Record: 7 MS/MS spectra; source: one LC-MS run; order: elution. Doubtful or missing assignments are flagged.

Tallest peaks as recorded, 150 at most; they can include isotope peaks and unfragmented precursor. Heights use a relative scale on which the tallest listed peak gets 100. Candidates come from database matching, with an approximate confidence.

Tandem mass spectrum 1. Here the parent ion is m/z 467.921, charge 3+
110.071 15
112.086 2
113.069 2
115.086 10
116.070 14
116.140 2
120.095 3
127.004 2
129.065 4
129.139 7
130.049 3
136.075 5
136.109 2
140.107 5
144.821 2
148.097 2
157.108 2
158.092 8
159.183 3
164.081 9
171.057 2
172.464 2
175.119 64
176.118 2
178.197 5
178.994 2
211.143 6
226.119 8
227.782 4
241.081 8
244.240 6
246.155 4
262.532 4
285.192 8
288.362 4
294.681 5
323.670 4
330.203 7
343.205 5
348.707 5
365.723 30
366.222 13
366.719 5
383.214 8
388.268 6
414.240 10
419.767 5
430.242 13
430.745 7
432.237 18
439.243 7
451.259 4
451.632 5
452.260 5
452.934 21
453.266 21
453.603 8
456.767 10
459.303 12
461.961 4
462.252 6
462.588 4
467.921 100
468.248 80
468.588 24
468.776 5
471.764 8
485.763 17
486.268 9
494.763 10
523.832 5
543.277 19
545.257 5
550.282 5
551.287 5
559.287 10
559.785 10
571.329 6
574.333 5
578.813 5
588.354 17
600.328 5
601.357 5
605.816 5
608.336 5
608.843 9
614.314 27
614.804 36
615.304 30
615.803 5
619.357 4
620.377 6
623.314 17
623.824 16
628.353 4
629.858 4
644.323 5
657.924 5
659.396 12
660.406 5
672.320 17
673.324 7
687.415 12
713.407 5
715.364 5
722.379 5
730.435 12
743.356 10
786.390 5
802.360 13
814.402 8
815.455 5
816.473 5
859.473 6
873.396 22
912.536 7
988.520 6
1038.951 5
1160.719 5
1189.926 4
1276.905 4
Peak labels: y(1) +R 175.119 | y(2) +A 246.155 | y(3) +W 432.237 | y(4) +K[+28.0313] 588.354 | y(4)^2+ 294.681 | y(5) +A 659.396 | y(5)^2+ 330.203 | y(6) +A 730.435 | y(6)^2+ 365.723 | y(7) +E 859.473 | y(7)^2+ 430.242 | y(8) +E 988.520 | y(8)^2+ 494.763 | y(9)^2+ +E 559.287 | y(10)^2+ +Q 623.314 | b(2) +K[+28.0313]Q 285.192 | b(3) +E 414.240 | b(4) +E 543.277 | b(5) +E 672.320 | b(6) +A 743.356 | b(7) +A 814.402 | b(8)^2+ +K[+28.0313] 485.763 | b(10)^2+ +WA 614.314 | y(1)-18 157.108 | y(1)-17 158.092 | y(4)-17 571.329 | y(6)-17 713.407 | y(9)-18^2+ 550.282 | y(10)-17^2+ 614.804 | b(10)-17^2+ 605.816 | a(1) 129.139 | a(5) 644.323 | a(6) 715.364 | prec^3+ 467.921 | R-17 immonium 112.086 | y(6)^2+ M+1 366.222 | y(7)^2+ M+1 430.745 | b(8)^2+ M+1 486.268 | y(9)^2+ M+1 559.785 | y(10)-17^2+ M+1 615.304 | y(10)-17^2+ M+2 615.803 | y(5) M+1 660.406 | b(5) M+1 673.324
Top hit: K[+28.0313]QEEEAAK[+28.0313]WAR
P(correct): 90%
Share of listed intensity explained: 52%
Source protein: GRB10-interacting GYF protein 2 (Gigyf2, Q6Y7W8)

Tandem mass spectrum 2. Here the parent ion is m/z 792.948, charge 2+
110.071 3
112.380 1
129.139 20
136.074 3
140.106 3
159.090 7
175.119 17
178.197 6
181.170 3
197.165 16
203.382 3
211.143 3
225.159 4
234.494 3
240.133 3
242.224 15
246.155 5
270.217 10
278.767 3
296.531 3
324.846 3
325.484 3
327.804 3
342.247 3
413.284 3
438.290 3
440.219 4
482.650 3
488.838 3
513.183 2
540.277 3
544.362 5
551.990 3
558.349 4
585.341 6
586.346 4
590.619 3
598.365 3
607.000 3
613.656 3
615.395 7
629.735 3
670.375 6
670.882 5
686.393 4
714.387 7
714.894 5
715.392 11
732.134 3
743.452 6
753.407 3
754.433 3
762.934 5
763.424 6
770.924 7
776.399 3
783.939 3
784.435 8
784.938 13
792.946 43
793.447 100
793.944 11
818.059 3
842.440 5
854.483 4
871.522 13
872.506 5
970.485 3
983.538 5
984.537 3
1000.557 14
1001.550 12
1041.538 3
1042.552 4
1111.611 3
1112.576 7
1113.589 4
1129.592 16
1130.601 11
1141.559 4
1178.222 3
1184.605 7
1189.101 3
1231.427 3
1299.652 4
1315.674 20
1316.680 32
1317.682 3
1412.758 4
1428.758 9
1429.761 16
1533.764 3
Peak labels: y(1) +R 175.119 | y(2) +A 246.155 | y(5) +AAK[+28.0313] 544.362 | y(6) +A 615.395 | y(7) +Q 743.452 | y(8) +Q 871.522 | y(9) +E 1000.557 | y(10) +E 1129.592 | y(11) +W 1315.674 | y(12) +L 1428.758 | b(2) +K[+28.0313]L 270.217 | b(4) +WE 585.341 | b(5) +E 714.387 | b(6) +Q 842.440 | b(7) +Q 970.485 | b(8) +A 1041.538 | b(9) +A 1112.576 | b(11)^2+ +AK[+28.0313] 670.375 | y(6)-17 598.365 | y(8)-17 854.483 | y(9)-17 983.538 | b(3)-18 438.290 | a(1) 129.139 | a(2) 242.224 | prec-18^2+ 783.939 | prec-17^2+ 784.435 | prec^2+ 792.946 | W immonium 159.090 | b(4) M+1 586.346 | b(11)^2+ M+1 670.882 | prec-17^2+ M+1 784.938 | y(9)-17 M+1 984.537 | b(9) M+1 1113.589 | y(10) M+1 1130.601 | y(11) M+1 1316.680 | y(11) M+2 1317.682
Top hit: K[+28.0313]LWEEQQAAAK[+28.0313]AR
P(correct): 55%
Other possibilities: [+28.0313]-KLWEEQQAAAK[+28.0313]AR (prob. 35%)
Source protein: Glucosidase 2 subunit beta (Prkcsh, O08795)

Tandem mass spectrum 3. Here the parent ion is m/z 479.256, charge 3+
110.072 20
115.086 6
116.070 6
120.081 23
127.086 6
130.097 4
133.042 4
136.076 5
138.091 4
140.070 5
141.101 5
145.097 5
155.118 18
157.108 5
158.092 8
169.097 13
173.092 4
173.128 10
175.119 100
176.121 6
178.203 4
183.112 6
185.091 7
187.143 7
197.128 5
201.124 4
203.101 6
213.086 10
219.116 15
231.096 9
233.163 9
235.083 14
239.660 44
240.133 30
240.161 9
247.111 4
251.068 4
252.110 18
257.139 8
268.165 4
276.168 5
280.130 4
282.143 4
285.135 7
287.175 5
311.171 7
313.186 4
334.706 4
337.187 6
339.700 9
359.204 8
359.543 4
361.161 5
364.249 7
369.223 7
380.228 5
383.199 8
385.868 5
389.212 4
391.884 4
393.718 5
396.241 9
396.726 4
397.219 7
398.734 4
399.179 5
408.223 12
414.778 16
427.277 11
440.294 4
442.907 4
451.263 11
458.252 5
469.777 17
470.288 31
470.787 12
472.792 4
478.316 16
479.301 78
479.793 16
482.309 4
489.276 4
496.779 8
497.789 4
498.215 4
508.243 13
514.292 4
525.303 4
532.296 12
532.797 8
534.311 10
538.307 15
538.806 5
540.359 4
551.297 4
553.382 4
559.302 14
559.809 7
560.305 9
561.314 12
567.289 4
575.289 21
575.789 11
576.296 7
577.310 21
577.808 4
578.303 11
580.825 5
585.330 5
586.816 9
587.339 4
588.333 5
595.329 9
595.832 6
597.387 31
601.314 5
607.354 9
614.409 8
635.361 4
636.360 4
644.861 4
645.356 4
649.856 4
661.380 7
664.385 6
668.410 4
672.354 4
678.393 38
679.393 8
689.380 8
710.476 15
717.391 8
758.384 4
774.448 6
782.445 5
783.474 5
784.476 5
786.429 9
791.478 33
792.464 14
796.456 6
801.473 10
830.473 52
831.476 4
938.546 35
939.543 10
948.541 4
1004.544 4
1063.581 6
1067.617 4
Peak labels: y(1) +R 175.119 | y(3)^2+ +FK[+28.0313] 239.660 | y(4) +E 607.354 | y(5) +A 678.393 | y(5)^2+ 339.700 | y(6) +I 791.478 | y(6)^2+ 396.241 | y(7) +F 938.546 | y(7)^2+ 469.777 | y(8)^2+ +H 538.307 | y(8)^3+ 359.204 | y(9)^2+ +N 595.329 | y(9)^3+ 397.219 | y(10)^2+ +V 644.861 | b(2) +M[+15.9949]V 247.111 | b(4) +NH 498.215 | y(1)-18 157.108 | y(1)-17 158.092 | y(6)-17 774.448 | y(9)-17^2+ 586.816 | b(2)-64 183.112 | a(2) 219.116 | int. NHF 399.179 | H immonium 110.072 | F immonium 120.081 | y(1) M+1 176.121 | y(3)^2+ M+1 240.161 | y(8)^2+ M+1 538.806 | y(9)^2+ M+1 595.832 | y(5) M+1 679.393 | y(7) M+1 939.543
Top hit: M[+15.9949]VNHFIAEFK[+28.0313]R
P(correct): 85%
Share of listed intensity explained: 32%
Source protein: Heat shock cognate 71 kDa protein (Hspa8, P63017)

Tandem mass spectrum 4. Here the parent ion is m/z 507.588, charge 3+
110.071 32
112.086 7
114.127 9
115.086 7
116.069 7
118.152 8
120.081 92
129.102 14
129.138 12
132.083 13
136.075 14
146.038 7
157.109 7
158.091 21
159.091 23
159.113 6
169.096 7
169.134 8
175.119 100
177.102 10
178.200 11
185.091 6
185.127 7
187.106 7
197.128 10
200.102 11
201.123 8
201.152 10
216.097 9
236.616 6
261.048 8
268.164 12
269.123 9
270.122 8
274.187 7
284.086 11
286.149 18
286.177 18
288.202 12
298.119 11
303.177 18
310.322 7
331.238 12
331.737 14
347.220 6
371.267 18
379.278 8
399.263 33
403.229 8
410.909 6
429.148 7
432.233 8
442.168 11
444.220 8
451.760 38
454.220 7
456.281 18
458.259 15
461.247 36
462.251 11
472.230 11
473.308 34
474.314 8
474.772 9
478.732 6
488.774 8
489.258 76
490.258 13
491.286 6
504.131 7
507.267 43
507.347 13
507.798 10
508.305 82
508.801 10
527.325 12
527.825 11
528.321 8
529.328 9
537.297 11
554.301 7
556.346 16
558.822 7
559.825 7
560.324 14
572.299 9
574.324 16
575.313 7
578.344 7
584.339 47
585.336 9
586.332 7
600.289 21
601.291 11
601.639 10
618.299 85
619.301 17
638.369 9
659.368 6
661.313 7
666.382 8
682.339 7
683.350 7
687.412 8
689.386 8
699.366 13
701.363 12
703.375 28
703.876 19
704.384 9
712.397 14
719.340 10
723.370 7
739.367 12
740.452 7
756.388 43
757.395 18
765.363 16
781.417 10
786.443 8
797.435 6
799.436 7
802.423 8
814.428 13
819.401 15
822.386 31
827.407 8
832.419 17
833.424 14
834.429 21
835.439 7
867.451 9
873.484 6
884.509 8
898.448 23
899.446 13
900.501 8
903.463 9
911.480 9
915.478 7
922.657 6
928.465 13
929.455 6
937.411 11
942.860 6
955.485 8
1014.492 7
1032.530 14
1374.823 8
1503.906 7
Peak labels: y(1) +R 175.119 | y(2) +Q 303.177 | y(3) +W 489.258 | y(4) +E 618.299 | y(5) +F 765.363 | y(6) +G 822.386 | y(7) +D 937.411 | b(2) +K[+28.0313]E 286.177 | b(3) +I 399.263 | b(4) +G 456.281 | b(5) +Q 584.339 | b(6) +D 699.366 | b(7) +G 756.388 | b(8) +F 903.463 | y(1)-18 157.109 | y(1)-17 158.091 | y(2)-17 286.149 | y(3)-17 472.230 | y(3)-17^2+ 236.616 | y(4)-18 600.289 | b(2)-18 268.164 | b(6)-17 682.339 | b(7)-17 739.367 | b(9)-18 1014.492 | a(1) 129.138 | a(3) 371.267 | a(5) 556.346 | R-17 immonium 112.086 | F immonium 120.081 | W immonium 159.091 | y(3) M+1 490.258 | y(4)-18 M+1 601.291 | y(4) M+1 619.301 | b(7) M+1 757.395
Top hit: K[+28.0313]EIGQDGFEWQR
P(correct): 70%

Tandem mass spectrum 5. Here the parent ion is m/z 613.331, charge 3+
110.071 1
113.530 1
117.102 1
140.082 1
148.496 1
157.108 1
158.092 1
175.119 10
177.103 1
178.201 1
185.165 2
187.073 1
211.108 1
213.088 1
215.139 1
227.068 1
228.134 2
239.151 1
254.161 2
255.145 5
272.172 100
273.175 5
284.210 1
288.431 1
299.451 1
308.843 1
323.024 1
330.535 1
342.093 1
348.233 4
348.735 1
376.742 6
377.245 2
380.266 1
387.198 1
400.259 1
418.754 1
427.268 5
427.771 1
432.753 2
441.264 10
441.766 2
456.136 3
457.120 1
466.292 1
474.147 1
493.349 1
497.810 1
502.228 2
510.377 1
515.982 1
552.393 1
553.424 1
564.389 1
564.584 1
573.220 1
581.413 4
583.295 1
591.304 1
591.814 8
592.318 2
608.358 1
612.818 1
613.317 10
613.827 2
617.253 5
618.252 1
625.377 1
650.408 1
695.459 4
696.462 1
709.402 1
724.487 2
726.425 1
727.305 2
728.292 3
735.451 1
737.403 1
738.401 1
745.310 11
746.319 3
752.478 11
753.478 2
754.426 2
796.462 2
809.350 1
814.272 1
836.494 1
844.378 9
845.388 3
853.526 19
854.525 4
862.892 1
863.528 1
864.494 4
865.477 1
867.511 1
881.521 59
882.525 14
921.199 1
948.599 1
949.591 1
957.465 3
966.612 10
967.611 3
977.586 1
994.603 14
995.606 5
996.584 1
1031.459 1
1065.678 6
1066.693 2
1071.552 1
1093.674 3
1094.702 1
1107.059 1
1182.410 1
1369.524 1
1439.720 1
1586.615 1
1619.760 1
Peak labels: y(1) +R 175.119 | y(2) +P 272.172 | y(3) +D 387.198 | y(4) +D 502.228 | y(5) +D 617.253 | y(6) +Q 745.310 | y(7) +V 844.378 | y(8) +I 957.465 | b(2) +VR[+28.0313] 284.210 | b(4) +IL 510.377 | b(5) +A 581.413 | b(6) +N 695.459 | b(6)^2+ 348.233 | b(7) +G 752.478 | b(7)^2+ 376.742 | b(8) +E 881.521 | b(8)^2+ 441.264 | b(9) +I 994.603 | b(9)^2+ 497.810 | b(10) +V 1093.674 | y(1)-18 157.108 | y(1)-17 158.092 | y(2)-18 254.161 | y(2)-17 255.145 | y(6)-18 727.305 | y(6)-17 728.292 | b(3)-17 380.266 | b(4)-17 493.349 | b(5)-17 564.389 | b(7)-17 735.451 | b(8)-17 864.494 | b(8)-17^2+ 432.753 | b(9)-17 977.586 | a(7) 724.487 | a(8) 853.526 | a(9) 966.612 | a(10) 1065.678 | int. GE 187.073 | int. DP 213.088 | int. VQ 228.134 | int. QDDD 474.147 | y(2) M+1 273.175 | b(6)^2+ M+1 348.735 | b(7)^2+ M+1 377.245 | b(8)^2+ M+1 441.766 | y(5) M+1 618.252 | b(6) M+1 696.462 | y(6) M+1 746.319 | b(7) M+1 753.478 | y(7) M+1 845.388 | a(8) M+1 854.525 | b(8) M+1 882.525 | a(9) M+1 967.611 | b(9) M+1 995.606
Top hit: VR[+28.0313]ILANGEIVQDDDPR
P(correct): 60%

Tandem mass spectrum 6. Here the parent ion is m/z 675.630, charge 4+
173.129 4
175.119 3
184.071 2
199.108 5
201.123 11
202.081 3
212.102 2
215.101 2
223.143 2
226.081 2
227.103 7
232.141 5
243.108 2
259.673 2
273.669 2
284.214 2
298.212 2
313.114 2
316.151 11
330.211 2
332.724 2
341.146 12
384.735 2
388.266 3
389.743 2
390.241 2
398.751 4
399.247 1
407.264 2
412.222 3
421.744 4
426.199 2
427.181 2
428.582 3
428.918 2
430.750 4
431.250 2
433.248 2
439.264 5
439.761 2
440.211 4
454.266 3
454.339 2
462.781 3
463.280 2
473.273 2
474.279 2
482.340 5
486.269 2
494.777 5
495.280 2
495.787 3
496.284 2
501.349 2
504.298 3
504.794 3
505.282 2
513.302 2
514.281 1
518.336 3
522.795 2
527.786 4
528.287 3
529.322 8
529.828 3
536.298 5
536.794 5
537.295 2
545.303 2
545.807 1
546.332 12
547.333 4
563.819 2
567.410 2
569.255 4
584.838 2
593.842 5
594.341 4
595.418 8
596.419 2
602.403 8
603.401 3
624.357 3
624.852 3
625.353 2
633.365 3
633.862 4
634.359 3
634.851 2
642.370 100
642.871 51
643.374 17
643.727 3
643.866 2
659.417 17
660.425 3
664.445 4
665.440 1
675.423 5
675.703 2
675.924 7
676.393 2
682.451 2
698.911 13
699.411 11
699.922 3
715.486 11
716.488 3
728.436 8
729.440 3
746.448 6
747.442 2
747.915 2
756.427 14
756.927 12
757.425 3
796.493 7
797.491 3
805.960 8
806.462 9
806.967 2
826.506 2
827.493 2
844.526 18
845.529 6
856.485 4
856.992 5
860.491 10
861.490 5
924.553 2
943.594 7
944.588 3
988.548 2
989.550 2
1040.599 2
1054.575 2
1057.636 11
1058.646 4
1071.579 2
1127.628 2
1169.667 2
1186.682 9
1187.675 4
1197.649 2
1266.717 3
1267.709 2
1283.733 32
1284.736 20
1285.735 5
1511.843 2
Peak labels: y(1) +R 175.119 | y(2) +G 232.141 | y(3) +K[+28.0313] 388.266 | y(4) +L 501.349 | y(5) +T 602.403 | y(6) +I 715.486 | y(7) +E 844.526 | y(8) +V 943.594 | y(9) +N 1057.636 | y(9)^2+ 529.322 | y(10) +E 1186.682 | y(10)^2+ 593.842 | y(11) +P 1283.733 | y(11)^2+ 642.370 | y(11)^3+ 428.582 | y(12)^2+ +I 698.911 | y(13) +D 1511.843 | y(13)^2+ 756.427 | y(14)^2+ +V 805.960 | y(15)^2+ +T 856.485 | b(3) +[+28.0313]-M[+15.9949]K[+28.0313]T 433.248 | b(4) +I 546.332 | b(4)^2+ 273.669 | b(5) +L 659.417 | b(5)^2+ 330.211 | b(6) +S 746.448 | b(7) +N 860.491 | b(7)^2+ 430.750 | b(8) +Q 988.548 | b(8)^2+ 494.777 | b(9)^2+ +T 545.303 | y(7)-17 827.493 | y(10)-18^2+ 584.838 | y(11)-17 1266.717 | y(11)-18^2+ 633.365 | y(11)-17^2+ 633.862 | y(13)-17^2+ 747.915 | b(5)-64 595.418 | b(6)-64 682.451 | b(6)-18 728.436 | b(7)-64 796.493 | b(7)-18^2+ 421.744 | b(8)-64 924.553 | b(8)-17^2+ 486.269 | b(9)-18 1071.579 | b(9)-18^2+ 536.298 | a(4) 518.336 | int. LS-28 173.129 | int. SN-18 184.071 | int. PE-28 199.108 | int. LS 201.123 | int. SN 202.081 | int. VD 215.101 | int. PE 227.103 | int. NQ 243.108 | int. TVD 316.151 | int. PEN 341.146 | int. PENV 440.211 | int. PENVE 569.255 | y(11)^3+ M+1 428.918 | b(7)^2+ M+1 431.250 | b(8)^2+ M+1 495.280 | y(9)^2+ M+1 529.828 | b(9)^2+ M+1 545.807 | b(4) M+1 547.333 | y(10)^2+ M+1 594.341 | b(5)-64 M+1 596.419 | y(5) M+1 603.401 | y(11)-17^2+ M+1 634.359 | y(11)^2+ M+1 642.871 | y(11)^2+ M+2 643.374 | b(5) M+1 660.425 | y(12)^2+ M+1 699.411 | y(6) M+1 716.488 | b(6)-18 M+1 729.440 | y(13)^2+ M+1 756.927 | y(13)^2+ M+2 757.425 | b(7)-64 M+1 797.491 | y(14)^2+ M+1 806.462 | y(14)^2+ M+2 806.967 | y(7) M+1 845.529 | y(15)^2+ M+1 856.992 | b(7) M+1 861.490 | b(8) M+1 989.550 | y(9) M+1 1058.646 | y(10) M+1 1187.675 | y(11) M+1 1284.736 | y(11) M+2 1285.735
Top hit: [+28.0313]-M[+15.9949]K[+28.0313]TILSNQTVDIPENVEITLK[+28.0313]GR
P(correct): 90%
Share of listed intensity explained: 81%

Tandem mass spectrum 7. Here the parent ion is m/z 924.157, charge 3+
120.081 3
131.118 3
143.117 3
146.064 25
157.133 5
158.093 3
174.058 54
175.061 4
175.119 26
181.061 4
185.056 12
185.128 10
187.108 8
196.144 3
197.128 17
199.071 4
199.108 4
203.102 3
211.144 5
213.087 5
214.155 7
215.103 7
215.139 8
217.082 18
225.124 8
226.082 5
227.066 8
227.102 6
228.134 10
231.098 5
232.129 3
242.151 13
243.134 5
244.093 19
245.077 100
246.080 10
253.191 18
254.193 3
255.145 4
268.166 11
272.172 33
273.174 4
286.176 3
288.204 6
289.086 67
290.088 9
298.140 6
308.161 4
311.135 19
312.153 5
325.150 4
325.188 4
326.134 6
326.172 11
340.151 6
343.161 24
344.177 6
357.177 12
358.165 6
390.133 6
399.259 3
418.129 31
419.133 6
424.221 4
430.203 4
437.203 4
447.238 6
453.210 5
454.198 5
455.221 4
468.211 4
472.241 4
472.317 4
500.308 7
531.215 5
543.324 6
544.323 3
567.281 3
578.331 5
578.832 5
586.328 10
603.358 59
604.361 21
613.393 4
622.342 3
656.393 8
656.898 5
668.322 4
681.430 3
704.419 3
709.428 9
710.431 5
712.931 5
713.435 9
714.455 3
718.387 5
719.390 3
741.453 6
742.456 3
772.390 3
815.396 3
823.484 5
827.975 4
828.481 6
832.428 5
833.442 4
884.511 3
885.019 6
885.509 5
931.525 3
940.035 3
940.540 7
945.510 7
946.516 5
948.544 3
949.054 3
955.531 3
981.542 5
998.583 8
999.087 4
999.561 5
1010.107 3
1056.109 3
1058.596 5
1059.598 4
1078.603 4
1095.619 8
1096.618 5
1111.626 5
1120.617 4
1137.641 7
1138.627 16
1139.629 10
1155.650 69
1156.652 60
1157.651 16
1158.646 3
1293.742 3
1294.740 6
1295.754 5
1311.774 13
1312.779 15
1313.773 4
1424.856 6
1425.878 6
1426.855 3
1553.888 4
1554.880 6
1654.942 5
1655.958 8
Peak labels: y(1) +R 175.119 | y(4) +NGT 447.238 | y(5) +K[+28.0313] 603.358 | y(6) +D 718.387 | y(7) +N 832.428 | y(8) +L 945.510 | y(9) +L 1058.596 | y(10) +P 1155.650 | y(10)^2+ 578.331 | y(11) +K[+28.0313] 1311.774 | y(11)^2+ 656.393 | y(12) +I 1424.856 | y(12)^2+ 712.931 | y(13) +E 1553.888 | y(14) +T 1654.942 | y(14)^2+ 827.975 | y(15)^2+ +L 884.511 | y(16)^2+ +Q 948.544 | y(1)-17 158.093 | y(4)-17 430.203 | y(5)-17 586.328 | y(7)-17 815.396 | y(10)-18 1137.641 | y(10)-17 1138.627 | y(11)-17 1294.740 | y(12)-17^2+ 704.419 | y(16)-17^2+ 940.035 | b(2)-64 227.102 | int. QDV 343.161 | int. LQD 357.177 | int. EIK[+28.0313] 399.259 | int. QLTE 472.241 | int. TEIK[+28.0313] 500.308 | int. PLLNDK[+28.0313] 709.428 | y(10)^2+ M+1 578.832 | y(5) M+1 604.361 | y(11)^2+ M+1 656.898 | int. PLLNDK[+28.0313] M+1 710.431 | y(6) M+1 719.390 | y(14)^2+ M+1 828.481 | y(15)^2+ M+1 885.019 | y(8) M+1 946.516 | y(9) M+1 1059.598 | y(10)-17 M+1 1139.629 | y(10) M+1 1156.652 | y(10) M+2 1157.651 | y(10) M+3 1158.646 | y(11)-17 M+1 1295.754 | y(11) M+1 1312.779 | y(11) M+2 1313.773 | y(13) M+1 1554.880 | y(14) M+1 1655.958
Top hit: [+28.0313]-M[+15.9949]DELQDVQLTEIK[+28.0313]PLLNDK[+28.0313]NGTR
P(correct): 90%
Share of listed intensity explained: 39%
Source protein: Protein NDRG3 (Ndrg3, Q9QYF9)

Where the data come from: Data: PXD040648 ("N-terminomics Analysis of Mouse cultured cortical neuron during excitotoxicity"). Organism(s): Mus musculus. The study asks which neuronal proteins are proteolytically processed during glutamate-induced excitotoxicity, using N-terminomics (TAILS) on cultured mouse cortical neurons. Untreated neurons and neurons treated with 100 µM glutamate, with or without 20 µM calpeptin, for 30 or 240 min were differentially dimethyl-labelled and combined 1:1, in three biological replicates. These runs appear to be fractions of a calpeptin plus glutamate, 240 min, replicate 3 mix. The sample: strain: C57BL/6; material: primary cortical neurons (embryonic, 7 days in vitro); medium: neurobasal medium with B27; extract: N-terminal peptide enrichment (TAILS); fraction: fraction 2. Digested with trypsin. Instrument = LTQ Orbitrap; fragmentation = HCD.